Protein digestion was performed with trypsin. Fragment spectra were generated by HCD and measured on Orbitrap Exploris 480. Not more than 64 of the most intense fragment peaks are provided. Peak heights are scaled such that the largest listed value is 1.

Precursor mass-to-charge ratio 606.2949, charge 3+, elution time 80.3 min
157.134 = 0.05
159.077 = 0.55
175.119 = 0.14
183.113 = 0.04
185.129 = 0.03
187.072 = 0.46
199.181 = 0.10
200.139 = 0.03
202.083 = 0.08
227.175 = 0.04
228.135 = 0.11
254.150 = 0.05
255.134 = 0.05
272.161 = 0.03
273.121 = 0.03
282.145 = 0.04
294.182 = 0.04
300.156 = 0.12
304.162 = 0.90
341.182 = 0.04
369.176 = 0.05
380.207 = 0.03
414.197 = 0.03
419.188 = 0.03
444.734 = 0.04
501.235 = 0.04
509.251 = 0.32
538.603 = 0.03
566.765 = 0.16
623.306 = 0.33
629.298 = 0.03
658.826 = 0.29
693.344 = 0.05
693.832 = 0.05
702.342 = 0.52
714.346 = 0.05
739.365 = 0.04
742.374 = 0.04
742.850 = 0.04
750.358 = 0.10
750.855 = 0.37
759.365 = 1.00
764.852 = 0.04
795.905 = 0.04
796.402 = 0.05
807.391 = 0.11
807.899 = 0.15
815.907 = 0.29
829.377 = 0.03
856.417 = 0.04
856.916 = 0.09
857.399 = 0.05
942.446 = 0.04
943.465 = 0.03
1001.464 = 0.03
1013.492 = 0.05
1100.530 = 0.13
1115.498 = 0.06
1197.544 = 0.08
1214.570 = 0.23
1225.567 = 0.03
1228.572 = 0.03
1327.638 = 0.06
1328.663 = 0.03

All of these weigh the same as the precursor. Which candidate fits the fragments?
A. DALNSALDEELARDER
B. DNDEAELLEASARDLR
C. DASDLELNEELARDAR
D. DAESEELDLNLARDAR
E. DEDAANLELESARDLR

Best fit: A

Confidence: 99%
Peak assignments:
m/z 175.119: y1
m/z 304.162: y2
m/z 419.188: y3
m/z 380.207: y6^2+
m/z 444.734: y7^2+
m/z 509.251: y8^2+
m/z 566.765: y9^2+
m/z 623.306: y10^2+
m/z 658.826: y11^2+
m/z 702.342: y12^2+
m/z 759.365: y13^2+
m/z 815.907: y14^2+
m/z 187.072: b2
m/z 300.156: b3
m/z 414.197: b4
m/z 501.235: b5
m/z 629.298: y5-NH3
m/z 1115.498: y9-NH3
m/z 1228.572: y10-NH3
m/z 693.344: y12-H2O^2+
m/z 693.832: y12-NH3^2+
m/z 750.358: y13-H2O^2+
m/z 750.855: y13-NH3^2+
m/z 807.391: y14-NH3^2+
m/z 282.145: b3-H2O
m/z 1225.567: b12-NH3
m/z 159.077: a2
m/z 272.161: a3
m/z 157.134: AL-CO internal
m/z 185.129: AL internal
m/z 200.139: LN-CO internal
m/z 202.083: NS internal
m/z 228.135: LN internal
m/z 273.121: NSA internal
m/z 807.899: y14-NH3^2+ isotope